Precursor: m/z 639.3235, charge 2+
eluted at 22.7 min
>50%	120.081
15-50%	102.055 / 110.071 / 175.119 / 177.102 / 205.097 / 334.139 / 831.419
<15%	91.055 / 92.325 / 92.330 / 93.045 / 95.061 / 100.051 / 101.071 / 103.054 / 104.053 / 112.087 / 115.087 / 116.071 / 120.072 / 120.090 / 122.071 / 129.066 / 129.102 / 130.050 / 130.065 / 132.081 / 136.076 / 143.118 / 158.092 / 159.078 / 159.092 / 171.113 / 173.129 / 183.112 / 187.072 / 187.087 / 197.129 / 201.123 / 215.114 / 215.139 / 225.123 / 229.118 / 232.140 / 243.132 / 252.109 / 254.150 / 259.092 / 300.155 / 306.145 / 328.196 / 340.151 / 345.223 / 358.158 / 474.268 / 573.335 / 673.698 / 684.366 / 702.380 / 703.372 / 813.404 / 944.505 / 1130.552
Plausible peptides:
1) FGEIEEVELGR | 0.99
Formula: C56H88N14O20 | Share of listed intensity explained: 73% | Stretches of unproven order: F1-G2
Peak assignments:
120.081 immonium F
205.097 b2
102.055 immonium E
175.119 y1
831.419 y7
334.139 b3
177.102 a2
573.335 y5
345.223 y3
702.380 y6
187.072 int. GE
215.139 int. EI-CO
944.505 y8
229.118 int. EV
158.092 y1-NH3
201.123 int. EV-CO
474.268 y4
243.132 int. EI
232.140 y2
259.092 int. EE
112.087 immonium R-NH3
215.114 y2-NH3
340.151 int. EEV-H2O
306.145 a3
159.078 int. GE-CO
813.404 y7-H2O
143.118 int. LG-CO
171.113 int. LG
684.366 y6-H2O
328.196 y3-NH3
300.155 int. GEI
358.158 int. EEV
187.087 b2-H2O
225.123 int. EI-H2O

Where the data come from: Proteins were cut into peptides with trypsin. Method used for fragmentation: HCD.